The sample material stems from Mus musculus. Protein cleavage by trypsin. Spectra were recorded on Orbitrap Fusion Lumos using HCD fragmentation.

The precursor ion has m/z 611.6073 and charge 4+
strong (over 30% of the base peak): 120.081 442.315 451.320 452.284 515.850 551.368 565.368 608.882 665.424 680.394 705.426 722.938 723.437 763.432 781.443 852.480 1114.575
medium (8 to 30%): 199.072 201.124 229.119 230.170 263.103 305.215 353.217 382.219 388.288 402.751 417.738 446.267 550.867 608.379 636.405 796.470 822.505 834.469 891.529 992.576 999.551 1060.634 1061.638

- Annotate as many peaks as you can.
  120.081  imm F
201.124  internal LD-28
229.119  internal LD
263.103  internal FD
305.215  intact tag
442.315  y2^2
451.320  y1
452.284  b1
515.850  y3^2
551.368  y4^2
565.368  b2
608.882  y5^2
665.424  y6^2
680.394  b3
722.938  y7^2
723.437  y7^2 M+1
763.432  b4-18
781.443  b4
796.470  y8^2
834.469  b5-18
852.480  b5
999.551  b6
1114.575  b7

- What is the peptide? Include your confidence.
  (tmtpro)-FLDTAFDLDAFK(tmtpro)K(tmtpro)
How sure: 99%